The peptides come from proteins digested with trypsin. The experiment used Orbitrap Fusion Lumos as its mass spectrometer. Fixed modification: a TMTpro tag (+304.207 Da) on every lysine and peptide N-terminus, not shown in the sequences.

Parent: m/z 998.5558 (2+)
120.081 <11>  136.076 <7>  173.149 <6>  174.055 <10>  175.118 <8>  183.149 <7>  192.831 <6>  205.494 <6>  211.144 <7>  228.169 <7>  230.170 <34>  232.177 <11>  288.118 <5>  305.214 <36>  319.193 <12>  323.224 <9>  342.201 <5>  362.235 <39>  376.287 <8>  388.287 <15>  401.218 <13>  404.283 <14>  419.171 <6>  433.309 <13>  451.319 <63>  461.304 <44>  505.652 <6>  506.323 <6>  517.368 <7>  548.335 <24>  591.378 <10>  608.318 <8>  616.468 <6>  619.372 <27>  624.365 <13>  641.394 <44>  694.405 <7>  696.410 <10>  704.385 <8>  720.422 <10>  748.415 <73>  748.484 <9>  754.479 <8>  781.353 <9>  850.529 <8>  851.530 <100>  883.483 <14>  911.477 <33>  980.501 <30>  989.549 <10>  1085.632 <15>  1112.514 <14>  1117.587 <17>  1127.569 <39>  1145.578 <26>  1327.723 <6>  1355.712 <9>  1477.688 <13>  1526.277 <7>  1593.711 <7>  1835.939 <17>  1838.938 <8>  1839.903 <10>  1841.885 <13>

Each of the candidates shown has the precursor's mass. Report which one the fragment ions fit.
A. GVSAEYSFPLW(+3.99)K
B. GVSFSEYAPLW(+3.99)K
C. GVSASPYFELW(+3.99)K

Candidate A. Ion types: b and y; matched: 13 for A, 11 for B and 8 for C.

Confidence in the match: 90%
Fragment annotation:
120.081  imm(F)
136.076  imm(Y)
183.149  int PL-CO
211.144  int PL
288.118  int SAE
305.214  cleaved tag
362.235  b1
401.218  int PLW(+3.99)
433.309  a2
451.319  y1
461.304  b2
548.335  b3
591.378  a4
619.372  b4
624.365  y2-NH3
641.394  y2
720.422  a5
748.415  b5
754.479  y3
851.530  y4
883.483  a6
911.477  b6
980.501  b7-H2O
989.549  p-H2O++
1085.632  y6
1117.587  a8
1127.569  b8-H2O
1145.578  b8
1327.723  a10
1355.712  b10